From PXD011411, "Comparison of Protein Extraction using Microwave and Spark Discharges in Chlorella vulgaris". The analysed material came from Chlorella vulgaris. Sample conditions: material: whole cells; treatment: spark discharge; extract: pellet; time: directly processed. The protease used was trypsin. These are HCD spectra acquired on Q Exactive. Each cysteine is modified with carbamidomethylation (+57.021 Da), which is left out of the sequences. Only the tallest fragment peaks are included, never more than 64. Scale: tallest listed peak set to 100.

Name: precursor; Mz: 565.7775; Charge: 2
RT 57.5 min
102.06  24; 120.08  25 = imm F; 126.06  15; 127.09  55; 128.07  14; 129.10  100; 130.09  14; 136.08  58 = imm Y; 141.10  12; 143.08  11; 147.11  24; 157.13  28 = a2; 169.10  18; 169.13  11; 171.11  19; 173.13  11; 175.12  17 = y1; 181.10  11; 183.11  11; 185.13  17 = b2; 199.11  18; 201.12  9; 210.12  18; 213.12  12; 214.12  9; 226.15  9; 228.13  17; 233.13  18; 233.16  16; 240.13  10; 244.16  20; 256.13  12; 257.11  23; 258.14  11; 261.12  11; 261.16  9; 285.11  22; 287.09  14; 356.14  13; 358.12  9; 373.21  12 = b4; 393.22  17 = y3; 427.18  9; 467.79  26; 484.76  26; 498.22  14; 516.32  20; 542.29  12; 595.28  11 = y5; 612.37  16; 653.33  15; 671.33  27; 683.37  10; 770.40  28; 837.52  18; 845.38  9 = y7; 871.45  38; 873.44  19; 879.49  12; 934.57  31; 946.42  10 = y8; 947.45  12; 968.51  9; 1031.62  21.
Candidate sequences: {"LATSYSN[Deamidated]FAR": "85%"}
Formula: C50H75N13O17
Calculated mass: 1129.5404 Da
Bonds covered: 6 of 9
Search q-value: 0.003
From protein: Uncharacterized protein (D9Q98_009279, A0A9D4YWY6)
Residues: 80-89
Organism: Chlorella vulgaris
Precursor neutral mass: 1129.540 Da
Residues whose order the peaks leave open: L1-A2, S6-N7, F8-A9